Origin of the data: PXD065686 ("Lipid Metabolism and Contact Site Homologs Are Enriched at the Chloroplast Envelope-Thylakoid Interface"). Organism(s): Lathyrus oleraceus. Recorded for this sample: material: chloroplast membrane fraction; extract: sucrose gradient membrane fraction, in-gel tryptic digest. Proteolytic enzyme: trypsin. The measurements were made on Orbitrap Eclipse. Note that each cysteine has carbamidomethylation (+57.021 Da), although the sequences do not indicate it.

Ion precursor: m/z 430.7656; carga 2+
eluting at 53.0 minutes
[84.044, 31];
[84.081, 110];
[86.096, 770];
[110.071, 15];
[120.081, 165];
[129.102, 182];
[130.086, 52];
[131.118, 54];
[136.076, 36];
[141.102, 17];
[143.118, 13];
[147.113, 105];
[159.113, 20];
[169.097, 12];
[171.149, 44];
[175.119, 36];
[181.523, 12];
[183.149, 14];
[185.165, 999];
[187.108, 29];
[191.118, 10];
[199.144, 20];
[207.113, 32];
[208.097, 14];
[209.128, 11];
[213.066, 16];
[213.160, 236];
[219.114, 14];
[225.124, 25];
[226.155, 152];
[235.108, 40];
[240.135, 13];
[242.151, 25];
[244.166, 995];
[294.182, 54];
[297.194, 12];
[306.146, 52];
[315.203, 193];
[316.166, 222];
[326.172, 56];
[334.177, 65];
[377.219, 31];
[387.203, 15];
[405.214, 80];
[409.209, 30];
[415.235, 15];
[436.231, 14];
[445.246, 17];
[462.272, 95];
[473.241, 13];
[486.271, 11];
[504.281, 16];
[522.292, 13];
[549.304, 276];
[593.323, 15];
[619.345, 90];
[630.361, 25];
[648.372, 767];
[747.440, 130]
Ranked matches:
1. LVVSFAPK, 0.99
Formula: C42H69N9O10 | Calculated mass: 859.5167 Da | Error: -0.1 ppm | Share of listed intensity explained: 90% | Backbone bonds with an ion: 7 of 7 | Neutral mass: 859.517 Da
Interpreted peaks: y1 (147.113), y2 (244.166), y3 (315.203), y4 (462.272), y5 (549.304), y6 (648.372), y7 (747.440), b2 (213.160), y1-H2O (129.102), y1-NH3 (130.086), y2-H2O (226.155), y3-H2O (297.194), y4-NH3 (445.246), y6-H2O (630.361), a2 (185.165), int. AP-CO (141.102), int. VS-CO (159.113), int. AP (169.097), int. VV-CO (171.149), int. VS (187.108), int. FA-CO (191.118), int. VV (199.144), int. SF-CO (207.113), int. FA (219.114), int. SF (235.108), int. SFA (306.146), int. FAP (316.166), int. VSF (334.177), int. VSFA (405.214), imm K-NH3 (84.081), imm L/I (86.096), imm F (120.081)